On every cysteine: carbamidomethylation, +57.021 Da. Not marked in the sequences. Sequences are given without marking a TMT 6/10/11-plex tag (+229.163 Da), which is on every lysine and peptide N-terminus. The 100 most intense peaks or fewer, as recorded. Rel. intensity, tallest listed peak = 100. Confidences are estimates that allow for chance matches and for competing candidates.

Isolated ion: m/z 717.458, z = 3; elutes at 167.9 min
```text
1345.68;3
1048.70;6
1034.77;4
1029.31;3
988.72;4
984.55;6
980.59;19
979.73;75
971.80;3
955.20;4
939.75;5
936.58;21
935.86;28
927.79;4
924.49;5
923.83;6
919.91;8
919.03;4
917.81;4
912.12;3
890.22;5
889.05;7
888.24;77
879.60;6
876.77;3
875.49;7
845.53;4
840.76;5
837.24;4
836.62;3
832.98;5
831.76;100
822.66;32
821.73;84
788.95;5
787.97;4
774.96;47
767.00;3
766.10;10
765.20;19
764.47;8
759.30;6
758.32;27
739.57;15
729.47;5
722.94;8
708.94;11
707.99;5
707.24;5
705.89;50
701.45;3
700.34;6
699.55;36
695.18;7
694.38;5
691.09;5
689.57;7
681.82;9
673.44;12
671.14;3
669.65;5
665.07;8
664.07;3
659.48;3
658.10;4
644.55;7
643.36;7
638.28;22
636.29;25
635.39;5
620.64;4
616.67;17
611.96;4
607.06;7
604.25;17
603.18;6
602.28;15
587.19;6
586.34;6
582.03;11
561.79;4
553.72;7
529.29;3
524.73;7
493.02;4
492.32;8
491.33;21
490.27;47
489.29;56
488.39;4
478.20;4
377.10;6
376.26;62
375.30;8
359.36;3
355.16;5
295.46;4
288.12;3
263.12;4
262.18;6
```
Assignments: 376.26 (y1) | 489.29 (y2) | 602.28 (y3) | 673.44 (y4) | 875.49 (y6) | 988.72 (y7) | 665.07 (y11 2+) | 1048.70 (b8) | 582.03 (b10 2+) | 638.28 (b11 2+) | 681.82 (b12 2+) | 739.57 (b13 2+) | 774.96 (b14 2+) | 831.76 (b15 2+) | 888.24 (b16 2+) | 377.10 (y1 isotope) | 603.18 (y3 isotope)
Candidate peptides: {"TLPAPLIIGGLSDAILK": "90%"}
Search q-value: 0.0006 | Source protein: Uncharacterized protein (PAPYR_8244, A0ABQ8UB28) | Species: Paratrimastix pyriformis | Order taken from the database: T1-L6

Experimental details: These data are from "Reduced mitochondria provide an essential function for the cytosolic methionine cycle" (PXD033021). Origin (species): Paratrimastix pyriformis. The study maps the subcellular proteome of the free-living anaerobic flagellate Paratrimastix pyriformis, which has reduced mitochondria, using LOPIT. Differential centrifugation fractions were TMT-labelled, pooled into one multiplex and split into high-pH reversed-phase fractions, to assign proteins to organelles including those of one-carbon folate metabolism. Sample conditions: material: cells; tmt channels: differential centrifugation subcellular fractions (LOPIT). Protease used: trypsin. These are CID spectra acquired on Orbitrap Fusion. Fragment tolerance: 0.5 m/z.